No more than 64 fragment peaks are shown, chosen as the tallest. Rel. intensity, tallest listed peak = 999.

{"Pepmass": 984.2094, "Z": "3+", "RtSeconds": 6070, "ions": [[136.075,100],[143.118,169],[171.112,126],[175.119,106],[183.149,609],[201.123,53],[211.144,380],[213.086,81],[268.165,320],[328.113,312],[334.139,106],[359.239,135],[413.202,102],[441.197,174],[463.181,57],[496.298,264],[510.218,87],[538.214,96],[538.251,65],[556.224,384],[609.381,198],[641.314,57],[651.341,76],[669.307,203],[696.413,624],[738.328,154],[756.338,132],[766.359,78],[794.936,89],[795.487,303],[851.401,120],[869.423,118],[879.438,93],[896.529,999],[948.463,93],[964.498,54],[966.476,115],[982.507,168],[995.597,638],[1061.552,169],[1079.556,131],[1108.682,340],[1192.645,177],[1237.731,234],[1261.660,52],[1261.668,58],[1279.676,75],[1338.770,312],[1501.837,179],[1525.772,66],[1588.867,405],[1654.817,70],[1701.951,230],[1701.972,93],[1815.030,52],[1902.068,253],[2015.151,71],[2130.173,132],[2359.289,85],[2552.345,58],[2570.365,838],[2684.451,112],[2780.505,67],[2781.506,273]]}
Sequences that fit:
1) AVPLPDDIDLSIISYTELVTVSLHAIR: 0.99
PTMs: none; Elemental formula: C134H220N32O42; Precursor error: +0.0 ppm; Explained intensity: 76%; Bond coverage: 21 of 26; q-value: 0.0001; Neutral mass: 2949.606 Da
Marked peaks: 175.119 [y1], 359.239 [y3], 496.298 [y4], 609.381 [y5], 696.413 [y6], 795.487 [y7], 896.529 [y8], 995.597 [y9], 1108.682 [y10], 1237.731 [y11], 1338.770 [y12], 1501.837 [y13], 1588.867 [y14], 794.936 [y14^2+], 1701.951 [y15], 1815.030 [y16], 1902.068 [y17], 2015.151 [y18], 2130.173 [y19], 2570.365 [y23], 2780.505 [y25], 171.112 [b2], 268.165 [b3], 2552.345 [y23-H2O], 143.118 [a2], 183.149 [int PL-CO], 201.123 [int LS], 211.144 [int PL], 213.086 [int PD], 328.113 [int PDD], 441.197 [int LPDD], 538.251 [int PLPDD], 556.224 [int PDDID], 669.307 [int PDDIDL], 136.075 [Y immonium]

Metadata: Biological source: Staphylococcus aureus. Insoluble protein fraction digested with trypsin by microwave-assisted digestion (60°C, 30 min), dried, dissolved in 0.1% formic acid; nanoAcquity UPLC coupled to Q Exactive, HCD fragmentation. Sample conditions: extract: insoluble protein fraction, trypsin digest. Peptides were produced with trypsin as the protease. Instrument for these spectra: Q Exactive.